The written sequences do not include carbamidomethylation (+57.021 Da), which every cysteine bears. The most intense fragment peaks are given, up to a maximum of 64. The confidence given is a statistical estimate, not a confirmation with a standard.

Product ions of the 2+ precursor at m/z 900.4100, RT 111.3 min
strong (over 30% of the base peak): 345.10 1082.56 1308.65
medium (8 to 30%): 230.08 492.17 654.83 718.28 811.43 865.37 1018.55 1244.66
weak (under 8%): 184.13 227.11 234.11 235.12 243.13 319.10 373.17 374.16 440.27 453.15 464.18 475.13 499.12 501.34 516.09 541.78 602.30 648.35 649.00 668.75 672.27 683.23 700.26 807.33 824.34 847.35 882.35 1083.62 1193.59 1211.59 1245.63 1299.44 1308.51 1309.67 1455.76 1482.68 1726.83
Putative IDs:
- NDDFPEPSSYM[+15.9949]QLLK	very strong, 99%
Mods: oxidation on M11
Mass error: -1.6 ppm
Measured neutral mass: 1798.805 Da
Order taken from the database: N1-D2, P7-S9, Y10-M11, Q12-K15
Interpreted peaks: 230.08 = b2; 345.10 = b3; 464.18 = a4; 492.17 = b4; 501.34 = y4; 541.78 = y9(2+); 654.83 = y11(2+); 700.26 = b6-18; 718.28 = b6; 811.43 = y6; 1082.56 = y9; 1193.59 = y10-18; 1211.59 = y10; 1308.65 = y11

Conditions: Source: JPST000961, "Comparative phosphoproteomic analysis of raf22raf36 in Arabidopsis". Origin (species): Arabidopsis thaliana. Phosphopeptide-enriched protein digests from Arabidopsis plants analysed by LC-MS/MS on a TripleTOF 5600. Digest: trypsin. Spectra from TripleTOF 5600.